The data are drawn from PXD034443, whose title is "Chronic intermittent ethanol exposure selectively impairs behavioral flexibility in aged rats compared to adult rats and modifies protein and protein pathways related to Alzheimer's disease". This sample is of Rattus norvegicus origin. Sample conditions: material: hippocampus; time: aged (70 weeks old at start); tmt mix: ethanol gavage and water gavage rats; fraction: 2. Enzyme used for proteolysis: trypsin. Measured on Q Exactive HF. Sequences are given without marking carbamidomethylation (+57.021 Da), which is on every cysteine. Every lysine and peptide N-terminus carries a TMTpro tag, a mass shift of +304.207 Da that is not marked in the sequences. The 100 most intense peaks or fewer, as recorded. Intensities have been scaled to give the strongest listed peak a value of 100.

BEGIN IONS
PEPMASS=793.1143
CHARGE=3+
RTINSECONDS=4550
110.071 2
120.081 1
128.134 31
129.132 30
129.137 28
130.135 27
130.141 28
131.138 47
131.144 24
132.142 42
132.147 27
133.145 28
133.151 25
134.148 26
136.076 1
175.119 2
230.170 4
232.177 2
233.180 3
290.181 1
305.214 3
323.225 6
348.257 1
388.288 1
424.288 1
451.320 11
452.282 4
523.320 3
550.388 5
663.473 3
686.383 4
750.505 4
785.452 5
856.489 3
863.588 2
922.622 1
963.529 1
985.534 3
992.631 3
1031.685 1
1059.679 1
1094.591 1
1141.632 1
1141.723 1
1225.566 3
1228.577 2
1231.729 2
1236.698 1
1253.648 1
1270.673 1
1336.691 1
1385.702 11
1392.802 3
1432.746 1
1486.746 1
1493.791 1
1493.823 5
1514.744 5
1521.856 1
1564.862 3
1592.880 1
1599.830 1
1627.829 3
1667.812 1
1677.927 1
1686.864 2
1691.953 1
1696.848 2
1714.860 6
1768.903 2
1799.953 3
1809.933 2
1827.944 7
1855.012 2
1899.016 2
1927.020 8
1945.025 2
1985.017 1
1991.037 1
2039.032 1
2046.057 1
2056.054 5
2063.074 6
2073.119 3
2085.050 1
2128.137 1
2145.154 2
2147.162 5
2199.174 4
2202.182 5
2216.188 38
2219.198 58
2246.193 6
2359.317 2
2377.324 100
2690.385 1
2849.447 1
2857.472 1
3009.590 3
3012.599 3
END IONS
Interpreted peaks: 451.320 is y1, 550.388 is y2, 663.473 is y3, 750.505 is y4, 863.588 is y5, 992.631 is y6, 1236.698 is y8, 1392.802 is y9, 1521.856 is y10, 1592.880 is y11, 1691.953 is y12, 1855.012 is y13, 963.529 is y14²⁺, 452.282 is b1, 523.320 is b2, 686.383 is b3, 785.452 is b4, 856.489 is b5, 985.534 is b6, 1141.632 is b7, 1270.673 is b8, 1385.702 is b9, 1514.744 is b10, 1627.829 is b11, 1714.860 is b12, 1827.944 is b13, 1927.020 is b14, 1253.648 is b8-NH3, 1696.848 is b12-H2O, 1809.933 is b13-H2O, 424.288 is a1, 1486.746 is a10, 1599.830 is a11, 1686.864 is a12, 1799.953 is a13, 1899.016 is a14, 2377.324 is parent, 120.081 is F immonium, 136.076 is Y immonium, 305.214 is cleaved tag, 128.134 is tag reporter, 129.132 is tag reporter, 129.137 is tag reporter, 130.135 is tag reporter, 130.141 is tag reporter, 131.138 is tag reporter, 131.144 is tag reporter, 132.142 is tag reporter, 132.147 is tag reporter, 133.145 is tag reporter, 133.151 is tag reporter, 134.148 is tag reporter
Candidate peptides: {"FAYVAEREDELSLVK": "secure, 99%"}
PTMs: only the fixed ones; Error: +1.0 ppm; Share of listed intensity explained: 74%; Backbone bonds with an ion: 14 of 14; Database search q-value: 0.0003; Residues whose order the peaks leave open: none